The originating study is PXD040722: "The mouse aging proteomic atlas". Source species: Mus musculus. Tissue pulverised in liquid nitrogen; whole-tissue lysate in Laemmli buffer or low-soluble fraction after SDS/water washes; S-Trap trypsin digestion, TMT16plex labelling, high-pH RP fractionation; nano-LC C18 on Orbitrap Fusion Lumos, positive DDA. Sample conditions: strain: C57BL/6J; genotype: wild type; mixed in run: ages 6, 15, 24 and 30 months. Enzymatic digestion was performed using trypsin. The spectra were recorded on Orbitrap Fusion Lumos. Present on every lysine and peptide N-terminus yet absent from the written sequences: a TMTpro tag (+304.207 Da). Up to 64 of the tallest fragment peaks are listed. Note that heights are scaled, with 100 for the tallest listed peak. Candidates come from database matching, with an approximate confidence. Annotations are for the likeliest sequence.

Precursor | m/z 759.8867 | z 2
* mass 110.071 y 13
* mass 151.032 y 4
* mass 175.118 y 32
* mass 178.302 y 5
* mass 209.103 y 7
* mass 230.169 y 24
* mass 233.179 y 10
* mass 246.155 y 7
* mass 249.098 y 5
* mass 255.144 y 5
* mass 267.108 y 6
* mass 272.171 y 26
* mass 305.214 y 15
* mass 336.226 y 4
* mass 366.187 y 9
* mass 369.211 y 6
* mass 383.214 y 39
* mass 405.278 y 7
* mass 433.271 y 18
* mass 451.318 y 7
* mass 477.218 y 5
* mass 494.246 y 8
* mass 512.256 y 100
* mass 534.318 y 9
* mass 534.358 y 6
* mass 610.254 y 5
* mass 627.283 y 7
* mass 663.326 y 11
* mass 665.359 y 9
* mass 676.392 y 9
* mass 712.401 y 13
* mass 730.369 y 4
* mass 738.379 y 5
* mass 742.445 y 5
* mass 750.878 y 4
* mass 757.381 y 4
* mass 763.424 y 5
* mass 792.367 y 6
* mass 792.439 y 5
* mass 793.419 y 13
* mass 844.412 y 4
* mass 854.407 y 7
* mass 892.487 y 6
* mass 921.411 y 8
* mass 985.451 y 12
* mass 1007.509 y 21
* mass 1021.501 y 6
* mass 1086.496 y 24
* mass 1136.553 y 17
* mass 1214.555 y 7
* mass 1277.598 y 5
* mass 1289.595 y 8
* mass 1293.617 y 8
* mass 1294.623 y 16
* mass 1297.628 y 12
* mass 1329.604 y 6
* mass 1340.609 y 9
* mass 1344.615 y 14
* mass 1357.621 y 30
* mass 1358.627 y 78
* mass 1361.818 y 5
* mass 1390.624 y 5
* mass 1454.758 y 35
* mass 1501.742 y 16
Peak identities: [(175.118, "y(1)"), (246.155, "y(2)"), (383.214, "y(3)"), (512.256, "y(4)"), (627.283, "y(5)"), (854.407, "y(7)"), (985.451, "y(8)"), (1086.496, "y(9)"), (433.271, "b(1)"), (534.318, "b(2)"), (665.359, "b(3)"), (793.419, "b(4)"), (892.487, "b(5)"), (1007.509, "b(6)"), (1136.553, "b(7)"), (366.187, "y(3)-NH3"), (494.246, "y(4)-H2O"), (610.254, "y(5)-NH3"), (405.278, "a(1)"), (750.878, "parent-H2O^2"), (209.103, "internal HA"), (249.098, "internal EH-H2O"), (267.108, "internal EH"), (110.071, "Imm-H"), (305.214, "whole tag")]
Matches: {"QTMQVDEHAR": "99%"}
Mods: only the fixed ones
Formula: C56[13C]7H104N18[15N]2O21S
Precursor mass error: +0.5 ppm
Intensity explained: 48%
Backbone bonds with an ion: 9 of 9
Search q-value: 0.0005
Protein: 3-ketoacyl-CoA thiolase, mitochondrial (Acaa2, Q8BWT1)
Residues: 215-224
Species: Mus musculus